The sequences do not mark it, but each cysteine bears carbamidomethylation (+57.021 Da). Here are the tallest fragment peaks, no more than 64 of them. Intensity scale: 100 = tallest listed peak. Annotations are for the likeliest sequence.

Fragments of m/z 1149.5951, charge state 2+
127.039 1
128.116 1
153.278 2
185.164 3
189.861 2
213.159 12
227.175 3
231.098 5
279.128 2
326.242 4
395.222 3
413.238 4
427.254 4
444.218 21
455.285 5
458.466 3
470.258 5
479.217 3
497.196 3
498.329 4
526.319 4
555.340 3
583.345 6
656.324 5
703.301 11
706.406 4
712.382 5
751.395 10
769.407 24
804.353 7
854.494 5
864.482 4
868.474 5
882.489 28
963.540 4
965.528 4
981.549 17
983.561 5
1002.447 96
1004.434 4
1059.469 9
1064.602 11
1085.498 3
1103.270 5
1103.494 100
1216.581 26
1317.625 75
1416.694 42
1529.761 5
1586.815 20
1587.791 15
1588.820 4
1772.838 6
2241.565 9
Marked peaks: 231.10 -> y2+; 444.22 -> y4+; 703.30 -> y7+; 804.35 -> y8+; 1002.45 -> y10+; 1103.49 -> y11+; 1216.58 -> y12+; 1317.63 -> y13+; 1416.69 -> y14+; 1529.76 -> y15+; 1586.82 -> y16+; 1772.84 -> y18+; 213.16 -> b2+; 326.24 -> b3+; 455.29 -> b4+; 526.32 -> b5+; 583.35 -> b6+; 712.38 -> b7+; 769.41 -> b8+; 882.49 -> b9+; 981.55 -> b10+; 1085.50 -> y11-H2O+; 751.40 -> b8-H2O+; 864.48 -> b9-H2O+; 963.54 -> b10-H2O+; 1064.60 -> b11-H2O+; 185.16 -> a2+; 498.33 -> a5+; 854.49 -> a9+; 227.18 -> int(LL); 413.24 -> int(TITP); 427.25 -> int(LLEA)
Candidate sequences:
1. VLLEAGEGLVTITPTTGSDGRPD (confidence 0.99)
PTMs: none; Formula: C98H164N26O37; Calculated mass: 2297.1751 Da; Precursor mass error: +0.3 ppm; Intensity explained: 85%; Backbone bonds with an ion: 16 of 22; From protein: Dipeptidyl peptidase 3 (DPP3, Q9NY33); Neutral mass: 2297.176 Da; Order not shown by the fragments: V1-L2, P14-T15, G17-D19, G20-R21, P22-D23

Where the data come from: The origin of the sample is Homo sapiens. The fragments were produced by HCD.